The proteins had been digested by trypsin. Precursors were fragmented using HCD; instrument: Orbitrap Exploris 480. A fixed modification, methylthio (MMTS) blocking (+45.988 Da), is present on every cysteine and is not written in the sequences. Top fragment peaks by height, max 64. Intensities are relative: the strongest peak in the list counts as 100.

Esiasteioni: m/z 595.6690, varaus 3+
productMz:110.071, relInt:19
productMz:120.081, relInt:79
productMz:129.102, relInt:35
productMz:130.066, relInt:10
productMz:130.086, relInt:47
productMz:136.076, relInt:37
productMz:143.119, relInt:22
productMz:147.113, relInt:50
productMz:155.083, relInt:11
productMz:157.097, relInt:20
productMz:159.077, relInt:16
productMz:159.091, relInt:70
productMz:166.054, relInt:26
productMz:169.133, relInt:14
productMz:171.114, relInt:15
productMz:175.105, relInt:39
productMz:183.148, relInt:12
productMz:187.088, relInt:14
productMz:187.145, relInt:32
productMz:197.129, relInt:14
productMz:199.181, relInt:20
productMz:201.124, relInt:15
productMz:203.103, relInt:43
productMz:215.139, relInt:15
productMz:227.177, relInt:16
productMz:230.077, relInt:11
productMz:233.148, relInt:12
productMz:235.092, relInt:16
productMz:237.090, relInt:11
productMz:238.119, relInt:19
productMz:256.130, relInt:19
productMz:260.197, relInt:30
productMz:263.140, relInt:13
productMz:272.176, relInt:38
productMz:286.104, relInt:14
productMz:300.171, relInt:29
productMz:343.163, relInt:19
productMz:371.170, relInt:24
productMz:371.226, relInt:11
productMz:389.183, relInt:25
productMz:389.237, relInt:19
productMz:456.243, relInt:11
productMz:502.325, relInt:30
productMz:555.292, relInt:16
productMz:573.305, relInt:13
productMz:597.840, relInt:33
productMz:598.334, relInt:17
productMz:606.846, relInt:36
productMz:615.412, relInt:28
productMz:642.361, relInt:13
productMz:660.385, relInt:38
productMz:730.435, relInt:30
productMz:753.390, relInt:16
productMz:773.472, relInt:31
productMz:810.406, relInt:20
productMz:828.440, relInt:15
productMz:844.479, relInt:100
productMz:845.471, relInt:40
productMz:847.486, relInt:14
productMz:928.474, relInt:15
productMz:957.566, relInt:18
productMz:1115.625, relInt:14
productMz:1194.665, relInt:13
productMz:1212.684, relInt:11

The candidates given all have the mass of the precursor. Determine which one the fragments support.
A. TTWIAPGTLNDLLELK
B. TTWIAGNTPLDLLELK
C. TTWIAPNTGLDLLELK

Option: A; peptide: TTWIAPGTLNDLLELK. Number of matched b and y ions: 15 for A, 12 for B and 13 for C.

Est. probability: 0.99
Annotated peaks: y1 at 147.11, y2 at 260.20, y3 at 389.24, y4 at 502.33, y5 at 615.41, y6 at 730.44, y7 at 844.48, y8 at 957.57, y10 at 1115.63, y11 at 1212.68, y11^2 at 606.85, y12^2 at 642.36, b2 at 203.10, b3 at 389.18, b5 at 573.31, y1-H2O at 129.10, y1-NH3 at 130.09, y3-H2O at 371.23, y11-H2O at 1194.67, y11-H2O^2 at 597.84, y11-NH3^2 at 598.33, b3-H2O at 371.17, b5-H2O at 555.29, b8-H2O at 810.41, a2 at 175.11, int PG at 155.08, int GT at 159.08, int TL-CO at 187.15, int TL-H2O at 197.13, int LL-CO at 199.18, int TL at 215.14, int LL at 227.18, int ND at 230.08, int PGT-H2O at 238.12, int PGT at 256.13, int WI-CO at 272.18, int WI at 300.17, int LND at 343.16, int LNDL at 456.24, imm W at 159.09